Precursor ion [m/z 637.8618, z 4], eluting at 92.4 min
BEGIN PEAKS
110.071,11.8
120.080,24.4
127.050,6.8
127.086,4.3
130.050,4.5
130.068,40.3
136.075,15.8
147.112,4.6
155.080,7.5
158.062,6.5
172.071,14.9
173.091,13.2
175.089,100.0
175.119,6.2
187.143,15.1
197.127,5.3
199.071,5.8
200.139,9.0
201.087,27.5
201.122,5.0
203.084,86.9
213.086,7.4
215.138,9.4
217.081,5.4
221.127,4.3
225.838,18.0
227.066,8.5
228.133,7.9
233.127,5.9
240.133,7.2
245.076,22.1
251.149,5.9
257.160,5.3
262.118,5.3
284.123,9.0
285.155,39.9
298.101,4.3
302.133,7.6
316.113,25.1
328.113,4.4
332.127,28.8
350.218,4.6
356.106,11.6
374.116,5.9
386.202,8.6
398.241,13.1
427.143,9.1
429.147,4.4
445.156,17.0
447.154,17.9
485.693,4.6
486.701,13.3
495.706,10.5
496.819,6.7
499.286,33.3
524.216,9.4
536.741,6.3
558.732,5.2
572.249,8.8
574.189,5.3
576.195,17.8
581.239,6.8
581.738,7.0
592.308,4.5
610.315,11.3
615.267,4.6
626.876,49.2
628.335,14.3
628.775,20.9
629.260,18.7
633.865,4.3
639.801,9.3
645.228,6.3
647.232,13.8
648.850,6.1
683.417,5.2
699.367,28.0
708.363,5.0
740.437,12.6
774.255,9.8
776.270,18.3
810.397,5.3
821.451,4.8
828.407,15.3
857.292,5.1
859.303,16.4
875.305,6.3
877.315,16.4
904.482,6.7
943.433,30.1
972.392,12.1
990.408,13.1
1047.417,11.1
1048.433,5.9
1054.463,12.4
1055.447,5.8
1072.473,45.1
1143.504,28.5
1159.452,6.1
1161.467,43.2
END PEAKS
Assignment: IHVVDSGLTFNLPYPLILRPQR (probable, 90%)
Modifications: none
Elemental formula: C119H190N32O30
Explained intensity: 12%
Bonds covered: 9 of 21
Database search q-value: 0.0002
Protein match: Cytosolic phospholipase A2 (PLA2G4A, P47712)
Location: 545-566
Taxon: Homo sapiens
Observed mass: 2547.418 Da
Order not shown by the fragments: I1-H2, V4-G7, T9-F10, P13-Y14, P15-Q21
Ion assignments:
626.876  y10++
120.080  immonium F
136.075  immonium Y
740.437  y12++
110.071  immonium H
904.482  b9-H2O
496.819  y8++
175.119  y1
648.850  b12++
251.149  b2
683.417  y11++
708.363  b7
821.451  b8
350.218  b3
592.308  b11++

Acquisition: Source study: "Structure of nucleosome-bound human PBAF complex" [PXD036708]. Taxonomy: Homo sapiens. The sample: strain: Expi293F; material: purified recombinant PBAF complex bound to acetylated nucleosome; treatment: DSS cross-linking with ADP-BeF3. enzyme=trypsin. Instrument: Q Exactive; fragmentation: HCD.